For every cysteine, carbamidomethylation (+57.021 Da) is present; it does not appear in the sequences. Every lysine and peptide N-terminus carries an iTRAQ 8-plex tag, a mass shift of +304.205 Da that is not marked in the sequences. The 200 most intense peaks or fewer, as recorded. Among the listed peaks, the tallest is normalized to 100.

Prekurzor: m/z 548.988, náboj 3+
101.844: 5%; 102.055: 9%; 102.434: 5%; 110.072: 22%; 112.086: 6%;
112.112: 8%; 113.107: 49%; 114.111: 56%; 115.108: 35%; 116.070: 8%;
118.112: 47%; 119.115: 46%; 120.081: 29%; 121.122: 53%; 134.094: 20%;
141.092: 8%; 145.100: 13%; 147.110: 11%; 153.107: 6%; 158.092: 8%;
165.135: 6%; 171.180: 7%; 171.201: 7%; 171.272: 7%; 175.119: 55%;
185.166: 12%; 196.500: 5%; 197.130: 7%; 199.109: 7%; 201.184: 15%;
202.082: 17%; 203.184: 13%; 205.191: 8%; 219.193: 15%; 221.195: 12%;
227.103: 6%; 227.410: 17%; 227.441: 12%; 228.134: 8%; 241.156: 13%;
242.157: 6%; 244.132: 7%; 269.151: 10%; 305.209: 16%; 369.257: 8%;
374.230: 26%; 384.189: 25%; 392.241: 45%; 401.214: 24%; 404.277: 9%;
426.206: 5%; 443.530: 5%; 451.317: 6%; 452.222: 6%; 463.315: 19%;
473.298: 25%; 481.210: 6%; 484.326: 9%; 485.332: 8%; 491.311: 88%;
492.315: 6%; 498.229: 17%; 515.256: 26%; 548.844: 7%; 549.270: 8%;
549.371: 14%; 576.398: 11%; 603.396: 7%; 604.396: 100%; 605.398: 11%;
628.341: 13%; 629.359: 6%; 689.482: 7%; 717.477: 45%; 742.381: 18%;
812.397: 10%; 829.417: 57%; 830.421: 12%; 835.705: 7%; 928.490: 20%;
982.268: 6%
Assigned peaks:
- 175.12: y1 +R
- 401.21: y3 +PE
- 515.26: y4 +N
- 628.34: y5 +L
- 742.38: y6 +N
- 829.42: y7 +S
- 928.49: y8 +V
- 392.24: b1 +S
- 491.31: b2 +V
- 604.40: b3 +L
- 717.48: b4 +L
- 158.09: y1-NH3
- 384.19: y3-NH3
- 498.23: y4-NH3
- 812.40: y7-NH3
- 473.30: b2-H2O
- 463.32: a2
- 576.40: a3
- 689.48: a4
- 199.11: int(PE-CO)
- 202.08: int(SN)
- 227.10: int(PE)
- 228.13: int(NL)
- 102.06: Imm-E
- 112.09: Imm-R-NH3
- 113.11: tag reporter
- 114.11: tag reporter
- 115.11: tag reporter
- 118.11: tag reporter
- 119.12: tag reporter
- 121.12: tag reporter
- 492.32: b2 iso1
- 605.40: b3 iso1
- 830.42: y7 iso1
Peptide candidates: {"SVLLVSNLNPER": "confident, 99%"}
Monoisotopic mass: 1643.9513 Da | Explained intensity: 67% | Source protein: Polypyrimidine tract-binding protein 1 (PTBP1, A0A8C2S471) | Termini: one end was not made by the enzyme

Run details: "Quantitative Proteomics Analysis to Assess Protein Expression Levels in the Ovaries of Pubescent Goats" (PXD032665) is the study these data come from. Organism(s): Capra hircus. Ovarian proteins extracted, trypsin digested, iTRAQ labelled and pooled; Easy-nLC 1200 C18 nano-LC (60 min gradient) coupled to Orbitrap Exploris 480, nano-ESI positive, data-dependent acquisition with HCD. Sample conditions: strain: Anhui white goat; material: ovary; itraq mix: prepubertal and pubertal ovaries. Digest: trypsin.